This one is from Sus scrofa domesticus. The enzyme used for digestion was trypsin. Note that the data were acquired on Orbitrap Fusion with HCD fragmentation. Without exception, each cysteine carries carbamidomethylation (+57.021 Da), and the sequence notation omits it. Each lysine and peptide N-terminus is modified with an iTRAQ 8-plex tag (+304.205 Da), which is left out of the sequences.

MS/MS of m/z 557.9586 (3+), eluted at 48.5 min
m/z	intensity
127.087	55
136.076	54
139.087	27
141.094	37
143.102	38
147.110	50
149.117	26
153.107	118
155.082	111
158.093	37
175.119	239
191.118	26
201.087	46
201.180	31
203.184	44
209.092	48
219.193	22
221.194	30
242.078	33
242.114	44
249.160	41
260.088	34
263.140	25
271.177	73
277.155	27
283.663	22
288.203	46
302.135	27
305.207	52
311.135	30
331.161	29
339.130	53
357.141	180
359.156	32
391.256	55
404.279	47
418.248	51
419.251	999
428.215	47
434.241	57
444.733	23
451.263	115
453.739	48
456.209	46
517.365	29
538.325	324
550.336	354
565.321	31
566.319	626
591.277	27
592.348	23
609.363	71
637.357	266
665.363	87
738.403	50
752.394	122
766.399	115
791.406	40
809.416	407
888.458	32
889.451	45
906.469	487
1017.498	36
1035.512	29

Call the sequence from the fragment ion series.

Precursor neutral mass is 1670.854 Da (m/z 557.9586, charge state 3+).

The y ladder begins at 19.018 (water plus a proton) and is read from the C-terminus:
y1 175.119: +156.101 = R
y2 288.203: +113.084 = L/I
y3 451.263: +163.060 = Y
y4 550.336: +99.073 = V
y5 665.363: +115.027 = D
y6 752.394: +87.031 = S
y7 809.416: +57.022 = G
y8 906.469: +97.053 = P
y9 1035.512: +129.043 = E
The gap from the last y ion to the whole peptide (MH+) is 636.35, which corresponds to a stretch of undetermined residues

For the b series, read from the N-terminus and start from a proton (1.007):
b2 566.319: +565.312 = perhaps F + N, after taking off the terminal +304.21 (order unknown)
b3 637.357: +71.038 = A
b4 766.399: +129.042 = E

So far the sequence reads <gap 565.312>AEPGSDVYLR, with masses in place of the unread parts. I and L are not distinguished.

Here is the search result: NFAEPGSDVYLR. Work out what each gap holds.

565.312: [+304.2054]-NF, 565.317 by calculation
Calculated mass 1670.857 Da; observed 1670.854 Da.

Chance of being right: 99%
Annotated peaks: b2 (566.32), y8 (906.47), y7 (809.42), y4 (550.34), a2 (538.33), b3 (637.36), y1 (175.12), internal PGSD (357.14), y6 (752.39), y3 (451.26), b4 (766.40), internal PG (155.08), y5 (665.36), y2-NH3 (271.18), a3 (609.36), y3-NH3 (434.24), internal PG-CO (127.09), Y immonium (136.08), y8(2+) (453.74), internal AE (201.09), y2 (288.20), internal PGSDV (456.21), internal PGS (242.11), internal YL-CO (249.16), y7-H2O (791.41), y1-NH3 (158.09), y9-H2O (1017.50), internal GSD (260.09), internal GSD-H2O (242.08), internal GSDV (359.16), y8-H2O (888.46), y9 (1035.51), internal SDV (302.14), internal YL (277.16), internal VY (263.14), y8-H2O(2+) (444.73)